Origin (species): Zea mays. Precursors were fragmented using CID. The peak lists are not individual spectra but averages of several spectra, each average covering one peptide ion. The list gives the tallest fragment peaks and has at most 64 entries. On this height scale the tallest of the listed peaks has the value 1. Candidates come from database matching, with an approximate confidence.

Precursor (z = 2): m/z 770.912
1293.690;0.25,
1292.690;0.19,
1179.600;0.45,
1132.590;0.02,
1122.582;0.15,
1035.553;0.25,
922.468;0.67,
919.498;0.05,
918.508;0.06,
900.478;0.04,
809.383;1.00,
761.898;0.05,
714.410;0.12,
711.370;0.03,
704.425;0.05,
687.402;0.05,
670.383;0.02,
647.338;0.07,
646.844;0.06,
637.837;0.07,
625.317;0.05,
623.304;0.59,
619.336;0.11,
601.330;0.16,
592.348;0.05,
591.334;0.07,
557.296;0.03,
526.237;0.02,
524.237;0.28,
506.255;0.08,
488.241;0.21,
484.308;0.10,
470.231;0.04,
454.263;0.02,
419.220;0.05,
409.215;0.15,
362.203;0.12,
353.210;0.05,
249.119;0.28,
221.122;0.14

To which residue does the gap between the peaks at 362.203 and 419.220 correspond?
The gap comes to 57.017. The residue that fits is glycine (G), residue mass 57.021.

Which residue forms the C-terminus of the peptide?
Residue: arginine (R).

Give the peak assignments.
409.22 y3 +YAR | 524.24 y4 +D | 623.30 y5 +V | 809.38 y6 +W | 922.47 y7 +L | 1035.55 y8 +L | 1122.58 y9 +S | 1179.60 y10 +G | 1292.69 y11 +L | 646.84 y11(2+) | 249.12 b2 +TF | 362.20 b3 +L | 419.22 b4 +G | 506.26 b5 +S | 619.34 b6 +L | 918.51 b8 +LW | 1132.59 b10 +VD | 637.84 y11-18(2+) | 711.37 y12-18(2+) | 488.24 b5-18 | 601.33 b6-18 | 714.41 b7-18 | 900.48 b8-18 | 221.12 a2 | 591.33 a6 | 761.90 prec-18(2+) | 647.34 y11(2+) M+1 | 919.50 b8 M+1 | 1293.69 y11 M+1

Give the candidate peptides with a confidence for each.
TFLGSLLWVDYAR
ID confidence: 99%